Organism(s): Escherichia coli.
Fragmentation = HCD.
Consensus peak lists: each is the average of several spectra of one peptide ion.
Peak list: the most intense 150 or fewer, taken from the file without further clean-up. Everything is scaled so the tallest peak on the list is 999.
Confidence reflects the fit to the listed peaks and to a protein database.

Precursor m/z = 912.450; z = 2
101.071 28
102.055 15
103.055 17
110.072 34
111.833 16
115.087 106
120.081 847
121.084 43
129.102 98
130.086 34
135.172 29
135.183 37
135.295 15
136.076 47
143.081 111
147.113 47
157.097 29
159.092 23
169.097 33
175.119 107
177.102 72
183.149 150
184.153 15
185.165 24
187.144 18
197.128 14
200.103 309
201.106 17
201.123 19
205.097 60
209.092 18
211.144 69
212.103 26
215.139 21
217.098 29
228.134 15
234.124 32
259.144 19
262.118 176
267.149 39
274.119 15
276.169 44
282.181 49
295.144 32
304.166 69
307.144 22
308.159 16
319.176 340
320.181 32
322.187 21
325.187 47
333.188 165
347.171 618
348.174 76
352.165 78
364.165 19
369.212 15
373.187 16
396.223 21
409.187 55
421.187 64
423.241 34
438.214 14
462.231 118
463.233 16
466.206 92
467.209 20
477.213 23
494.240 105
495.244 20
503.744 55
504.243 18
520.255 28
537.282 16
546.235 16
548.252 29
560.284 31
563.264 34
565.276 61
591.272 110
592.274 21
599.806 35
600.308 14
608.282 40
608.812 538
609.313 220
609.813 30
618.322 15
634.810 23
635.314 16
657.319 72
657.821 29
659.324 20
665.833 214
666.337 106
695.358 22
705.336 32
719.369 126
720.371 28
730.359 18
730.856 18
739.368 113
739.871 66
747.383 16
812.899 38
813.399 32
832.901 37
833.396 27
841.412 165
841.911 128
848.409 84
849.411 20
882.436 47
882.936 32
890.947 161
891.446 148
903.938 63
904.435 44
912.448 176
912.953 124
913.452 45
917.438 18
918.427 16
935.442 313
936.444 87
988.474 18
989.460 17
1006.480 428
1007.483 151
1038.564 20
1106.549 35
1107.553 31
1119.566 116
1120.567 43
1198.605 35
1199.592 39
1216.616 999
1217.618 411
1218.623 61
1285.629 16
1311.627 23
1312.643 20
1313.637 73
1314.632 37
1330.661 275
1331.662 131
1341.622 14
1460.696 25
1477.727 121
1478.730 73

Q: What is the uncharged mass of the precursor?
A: First m/z − 1.00728, then × 2: 1822.885 Da.

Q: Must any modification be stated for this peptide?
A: Yes, this peptide has carbamylation on the N-terminus.

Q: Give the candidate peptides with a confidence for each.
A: (carb)-VGFFNPIASEKEEGTR [confident]

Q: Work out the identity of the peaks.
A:
102.055 imm E
115.087 a1
120.081 imm F
121.084 imm F 13C
143.081 b1
175.119 y1
177.102 internal GF-28
183.149 internal PI-28
184.153 internal PI-28 13C
200.103 b2
201.106 b2 13C
205.097 internal GF
211.144 internal PI
212.103 internal NP
234.124 internal FN-28
259.144 y2-17
262.118 internal FN
267.149 internal FF-28
276.169 y2
282.181 internal PIA
295.144 internal FF
319.176 a3
320.181 a3 13C
325.187 internal NPI
333.188 y3
347.171 b3
348.174 b3 13C
352.165 internal GFF
369.212 internal PIAS
396.223 internal NPIA
409.187 internal FFN
462.231 y4
463.233 y4 13C
466.206 internal GFFN
467.209 internal GFFN 13C
494.240 b4
495.244 b4 13C
503.744 y9^2
504.243 y9^2 13C
560.284 y10^2
591.272 y5
592.274 y5 13C
599.806 y11-18^2
600.308 y11-18^2 13C
608.282 b5
608.812 y11^2
609.313 y11^2 13C
609.813 y11^2 13C2
657.319 y12-17^2
657.821 y12-17^2 13C
665.833 y12^2
666.337 y12^2 13C
705.336 b6
719.369 y6
720.371 y6 13C
730.359 y13-18^2
730.856 y13-18^2 13C
739.368 y13^2
739.871 y13^2 13C
812.899 y14^2
813.399 y14^2 13C
832.901 y15-17^2
833.396 y15-17^2 13C
841.412 y15^2
841.911 y15^2 13C
848.409 y7
849.411 y7 13C
903.938 precursor-17^2
904.435 precursor-17^2 13C
912.448 precursor^2
912.953 precursor^2 13C
913.452 precursor^2 13C2
917.438 y8-18
918.427 y8-18 13C
935.442 y8
936.444 y8 13C
988.474 y9-18
989.460 y9-17
1006.480 y9
1007.483 y9 13C
1119.566 y10
1120.567 y10 13C
1198.605 y11-18
1199.592 y11-17
1216.616 y11
1217.618 y11 13C
1218.623 y11 13C2
1313.637 y12-17
1314.632 y12-17 13C
1330.661 y12
1331.662 y12 13C
1460.696 y13-17
1477.727 y13
1478.730 y13 13C

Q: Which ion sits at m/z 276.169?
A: The peak at m/z 276.169 belongs to y2, i.e. the last 2 residues (TR), charge 1+.

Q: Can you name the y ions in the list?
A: y1, y2, y3, y4, y5, y6, y7, y8, y9, y10, y11, y12, y13, y14 and y15.

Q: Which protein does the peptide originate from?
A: Small ribosomal subunit protein bS16 (rpsP, P0A7T3), residues 36 to 51.